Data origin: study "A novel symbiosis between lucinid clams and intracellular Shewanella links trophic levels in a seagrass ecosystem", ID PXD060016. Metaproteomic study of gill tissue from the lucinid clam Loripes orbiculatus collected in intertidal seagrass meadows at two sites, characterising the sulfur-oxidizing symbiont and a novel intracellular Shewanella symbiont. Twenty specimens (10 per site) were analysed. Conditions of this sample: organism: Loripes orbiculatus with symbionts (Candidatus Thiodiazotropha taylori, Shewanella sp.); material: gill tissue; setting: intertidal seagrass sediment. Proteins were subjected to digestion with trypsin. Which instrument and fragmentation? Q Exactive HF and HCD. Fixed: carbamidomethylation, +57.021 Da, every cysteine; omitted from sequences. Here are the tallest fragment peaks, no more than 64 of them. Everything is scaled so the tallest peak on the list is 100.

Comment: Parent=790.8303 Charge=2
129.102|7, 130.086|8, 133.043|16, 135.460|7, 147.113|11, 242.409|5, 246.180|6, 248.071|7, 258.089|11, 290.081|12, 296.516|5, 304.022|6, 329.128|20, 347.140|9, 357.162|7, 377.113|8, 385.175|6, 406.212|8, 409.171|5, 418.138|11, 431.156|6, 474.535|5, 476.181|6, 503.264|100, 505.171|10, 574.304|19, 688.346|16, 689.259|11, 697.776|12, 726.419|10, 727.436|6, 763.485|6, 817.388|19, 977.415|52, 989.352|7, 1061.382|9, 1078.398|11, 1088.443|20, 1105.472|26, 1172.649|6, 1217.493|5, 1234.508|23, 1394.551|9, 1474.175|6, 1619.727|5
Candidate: VSCEQCENAPCVK
Estimated probability: 99%
Monoisotopic mass: 1579.6429 Da
Precursor error: +2.0 ppm
Explained intensity: 86%
Bond coverage: 11 of 12
Neutral mass: 1579.646 Da
Interpreted peaks: y1-H2O (129.10), y1-NH3 (130.09), C(cam) immonium (133.04), y1 (147.11), y2 (246.18), int(SC) (248.07), int(PC) (258.09), int(CE) (290.08), b3-H2O (329.13), b3 (347.14), int(PCV) (357.16), int(SCE) (377.11), y3 (406.21), int(CEQ) (418.14), b4 (476.18), y4 (503.26), int(SCEQ) (505.17), y5 (574.30), y6 (688.35), y11-NH3++ (689.26), y11++ (697.78), y7 (817.39), y8 (977.42), b8-H2O (989.35), b9-NH3 (1061.38), b9 (1078.40), y9-NH3 (1088.44), y9 (1105.47), y10-NH3 (1217.49), y10 (1234.51), y11 (1394.55)